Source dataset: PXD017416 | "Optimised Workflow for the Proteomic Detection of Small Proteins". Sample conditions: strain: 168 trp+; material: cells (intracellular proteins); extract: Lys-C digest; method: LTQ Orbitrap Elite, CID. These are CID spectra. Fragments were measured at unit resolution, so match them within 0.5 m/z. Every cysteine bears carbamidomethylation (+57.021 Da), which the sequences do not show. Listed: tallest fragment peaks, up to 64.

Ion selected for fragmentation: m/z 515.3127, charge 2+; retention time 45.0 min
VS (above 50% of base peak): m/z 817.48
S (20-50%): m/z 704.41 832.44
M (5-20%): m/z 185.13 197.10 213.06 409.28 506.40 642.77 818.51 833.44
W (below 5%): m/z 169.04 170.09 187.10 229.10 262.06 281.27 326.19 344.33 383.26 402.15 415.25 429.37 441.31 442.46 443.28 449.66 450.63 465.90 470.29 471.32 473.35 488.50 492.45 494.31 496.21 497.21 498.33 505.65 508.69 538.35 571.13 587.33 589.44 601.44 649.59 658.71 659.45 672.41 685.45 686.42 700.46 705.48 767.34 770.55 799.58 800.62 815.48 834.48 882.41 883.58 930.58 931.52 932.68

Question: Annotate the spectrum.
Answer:
ion	m/z
y5+	589.44
y6+	704.41
y7+	817.48
y7++	409.28
b2+	213.06
b3+	326.19
b4+	441.31
b5-H2O+	538.35
a2+	185.13
parent-H2O++	506.40
b4+ M+1	442.46
y6+ M+1	705.48
y7+ M+1	818.51

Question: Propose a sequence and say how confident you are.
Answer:
#1 LVIDDTLIK | high, 98%

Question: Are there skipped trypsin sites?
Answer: There are none.

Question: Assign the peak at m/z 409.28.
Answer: m/z 409.28 = y7++; the last 7 residues (IDDTLIK), charge 2+.

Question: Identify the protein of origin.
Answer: Uncharacterized protein (J5227_03845, A0A8B5NX09), residues 523 to 531.